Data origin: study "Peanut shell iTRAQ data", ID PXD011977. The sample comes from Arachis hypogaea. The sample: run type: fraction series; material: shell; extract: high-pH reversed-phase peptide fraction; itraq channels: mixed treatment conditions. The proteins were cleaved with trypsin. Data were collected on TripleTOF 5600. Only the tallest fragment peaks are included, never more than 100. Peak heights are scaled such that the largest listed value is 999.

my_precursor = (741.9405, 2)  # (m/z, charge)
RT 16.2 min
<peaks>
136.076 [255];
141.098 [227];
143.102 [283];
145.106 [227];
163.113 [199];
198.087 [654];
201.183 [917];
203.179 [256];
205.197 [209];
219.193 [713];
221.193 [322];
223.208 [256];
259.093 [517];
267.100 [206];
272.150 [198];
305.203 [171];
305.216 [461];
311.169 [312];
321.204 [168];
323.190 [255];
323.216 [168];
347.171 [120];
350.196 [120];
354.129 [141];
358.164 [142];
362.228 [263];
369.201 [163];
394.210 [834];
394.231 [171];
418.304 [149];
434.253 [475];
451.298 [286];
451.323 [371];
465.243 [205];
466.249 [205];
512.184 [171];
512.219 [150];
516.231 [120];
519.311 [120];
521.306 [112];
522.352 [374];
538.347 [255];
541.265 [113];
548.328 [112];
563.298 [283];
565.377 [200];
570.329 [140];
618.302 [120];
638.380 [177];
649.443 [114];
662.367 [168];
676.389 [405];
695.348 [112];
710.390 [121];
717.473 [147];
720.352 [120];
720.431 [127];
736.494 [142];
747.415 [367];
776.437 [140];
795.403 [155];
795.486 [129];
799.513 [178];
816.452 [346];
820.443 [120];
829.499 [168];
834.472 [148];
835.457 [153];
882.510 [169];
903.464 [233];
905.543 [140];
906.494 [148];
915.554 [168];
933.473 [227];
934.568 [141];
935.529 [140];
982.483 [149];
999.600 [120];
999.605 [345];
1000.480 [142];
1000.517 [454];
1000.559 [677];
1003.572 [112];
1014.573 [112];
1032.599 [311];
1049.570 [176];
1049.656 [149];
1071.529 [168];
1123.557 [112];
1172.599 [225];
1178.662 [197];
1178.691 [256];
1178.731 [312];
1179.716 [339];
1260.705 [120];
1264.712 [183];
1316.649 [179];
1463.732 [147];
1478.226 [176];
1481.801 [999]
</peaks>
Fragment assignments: y(1) at 451.323; y(3) at 649.443; y(4) at 736.494; y(7) at 1049.656; b(1) at 434.253; b(2) at 563.298; b(3) at 676.389; b(4) at 747.415; b(7) at 1032.599; b(5)-H2O at 816.452; b(7)-H2O at 1014.573; whole tag at 305.216
Peptide matches: {"[iTRAQ8plex]-EEIASVVK[iTRAQ8plex]": 0.90}
Modifications: an iTRAQ 8-plex tag on the N-terminus and an iTRAQ 8-plex tag on K8
Elemental formula: C52[13C]14H115N15[15N]2O20
Calculated monoisotopic mass: 1481.8915 Da
Mass error: -16.9 ppm
Bond coverage: 6 of 7
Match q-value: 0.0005
Residues whose order the peaks leave open: none